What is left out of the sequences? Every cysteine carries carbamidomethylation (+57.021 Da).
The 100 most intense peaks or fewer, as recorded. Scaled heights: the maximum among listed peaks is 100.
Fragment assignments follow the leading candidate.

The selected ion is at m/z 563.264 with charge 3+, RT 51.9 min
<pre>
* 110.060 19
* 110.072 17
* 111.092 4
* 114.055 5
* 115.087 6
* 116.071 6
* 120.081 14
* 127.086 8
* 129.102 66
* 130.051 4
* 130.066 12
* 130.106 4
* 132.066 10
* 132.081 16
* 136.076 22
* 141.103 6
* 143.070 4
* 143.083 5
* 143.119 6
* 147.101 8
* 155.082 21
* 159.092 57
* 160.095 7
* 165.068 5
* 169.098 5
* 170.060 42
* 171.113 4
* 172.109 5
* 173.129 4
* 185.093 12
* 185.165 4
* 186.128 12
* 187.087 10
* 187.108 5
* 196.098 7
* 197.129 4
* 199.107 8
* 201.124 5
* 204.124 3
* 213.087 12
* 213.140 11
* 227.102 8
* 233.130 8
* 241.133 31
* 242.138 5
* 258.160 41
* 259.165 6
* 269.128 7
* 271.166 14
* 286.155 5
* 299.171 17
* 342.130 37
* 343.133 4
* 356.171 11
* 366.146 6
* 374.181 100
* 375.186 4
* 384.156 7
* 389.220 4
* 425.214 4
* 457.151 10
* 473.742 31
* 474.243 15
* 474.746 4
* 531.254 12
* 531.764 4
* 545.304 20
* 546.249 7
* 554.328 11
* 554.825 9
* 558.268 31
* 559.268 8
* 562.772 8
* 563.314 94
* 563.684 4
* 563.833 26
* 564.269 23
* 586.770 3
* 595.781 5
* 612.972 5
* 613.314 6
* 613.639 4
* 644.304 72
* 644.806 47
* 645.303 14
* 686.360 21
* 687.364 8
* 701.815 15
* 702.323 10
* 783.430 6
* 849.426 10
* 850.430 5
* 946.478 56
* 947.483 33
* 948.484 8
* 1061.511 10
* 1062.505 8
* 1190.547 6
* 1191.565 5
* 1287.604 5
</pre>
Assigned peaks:
558.268 y_4
686.360 y_5
849.426 y_6
425.214 y_6++
946.478 y_7
473.742 y_7++
1061.511 y_8
531.254 y_8++
1190.547 y_9
595.781 y_9++
1287.604 y_10
644.304 y_10++
701.815 y_11++
286.155 b_2
586.770 y_9-H2O++
258.160 a_2
342.130 int DPE
389.220 int PYK
136.076 Y immonium
159.092 W immonium
160.095 W immonium isotope
259.165 a_2 isotope
343.133 int DPE isotope
474.243 y_7++ isotope
474.746 y_7++ 2nd isotope
559.268 y_4 isotope
644.806 y_10++ isotope
645.303 y_10++ 2nd isotope
687.364 y_5 isotope
702.323 y_11++ isotope
850.430 y_6 isotope
947.483 y_7 isotope
948.484 y_7 2nd isotope
1062.505 y_8 isotope
Proposed sequence: WVDPEDPYKGYRY, probability 0.99
Modifications: none | Theoretical neutral mass: 1686.7678 Da | Bonds covered: 8 of 12 | Stretches of unproven order: W1-V2, G10-Y13

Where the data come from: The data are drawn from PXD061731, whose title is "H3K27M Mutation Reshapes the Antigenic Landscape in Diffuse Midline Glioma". This one is from Homo sapiens. Cell pellets lysed in CHAPS buffer; HLA-I complexes immunoprecipitated with W6/32 on magnetic protein A beads; acid elution, C18 cleanup, stepwise acetonitrile fractions pooled into three pools; nanoLC C18 90-min gradient, Orbitrap Exploris 480 DDA, HCD. Conditions of this sample: strain: BT245; material: cells; genotype: H3K27M knockout (mutant H3F3A allele disrupted); health: diffuse midline glioma, H3K27-altered; treatment: untreated; medium: tumour stem medium; extract: HLA class I immunoprecipitation (W6/32). The spectra come from peptides that were not subjected to protease digestion. Instrument and fragmentation method: Orbitrap Exploris 480, HCD.